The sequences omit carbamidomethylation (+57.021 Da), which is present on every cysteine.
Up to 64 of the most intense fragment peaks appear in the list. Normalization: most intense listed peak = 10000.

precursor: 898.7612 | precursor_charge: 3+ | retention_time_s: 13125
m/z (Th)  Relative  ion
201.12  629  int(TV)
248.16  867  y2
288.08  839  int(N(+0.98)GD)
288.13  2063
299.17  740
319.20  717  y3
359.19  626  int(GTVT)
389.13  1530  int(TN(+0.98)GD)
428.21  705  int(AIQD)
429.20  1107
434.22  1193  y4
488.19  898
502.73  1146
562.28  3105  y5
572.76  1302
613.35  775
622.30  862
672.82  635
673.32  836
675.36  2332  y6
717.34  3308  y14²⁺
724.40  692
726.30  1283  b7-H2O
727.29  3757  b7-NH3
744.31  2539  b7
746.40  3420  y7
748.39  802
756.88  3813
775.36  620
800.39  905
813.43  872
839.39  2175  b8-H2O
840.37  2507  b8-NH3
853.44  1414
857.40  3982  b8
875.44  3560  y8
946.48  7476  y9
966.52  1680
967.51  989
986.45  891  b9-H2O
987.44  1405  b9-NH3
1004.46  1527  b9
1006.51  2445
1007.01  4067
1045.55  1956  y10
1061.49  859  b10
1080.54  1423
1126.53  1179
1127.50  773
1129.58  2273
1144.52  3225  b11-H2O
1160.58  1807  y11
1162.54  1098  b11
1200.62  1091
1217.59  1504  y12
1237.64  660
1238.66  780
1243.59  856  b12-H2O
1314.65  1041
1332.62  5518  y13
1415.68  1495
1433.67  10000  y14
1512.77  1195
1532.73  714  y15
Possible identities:
1. QTGEDNVLFGTVTN(+0.98)GDVAEAIQDATK [almost certain]
Modified residues: deamidation on N14; Chemical formula: C113H180N30O46; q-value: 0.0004; Order taken from the database: Q1-V7, T25-K26

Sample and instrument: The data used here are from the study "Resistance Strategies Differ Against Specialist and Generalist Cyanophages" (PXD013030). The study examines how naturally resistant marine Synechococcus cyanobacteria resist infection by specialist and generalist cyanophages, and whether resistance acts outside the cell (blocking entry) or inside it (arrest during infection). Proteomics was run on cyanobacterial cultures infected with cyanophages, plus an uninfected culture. Experimental condition: organism: Synechococcus; treatment: cyanophage infection. Peptides were produced with trypsin as the protease. MS2 spectra: HCD, acquired on Q Exactive.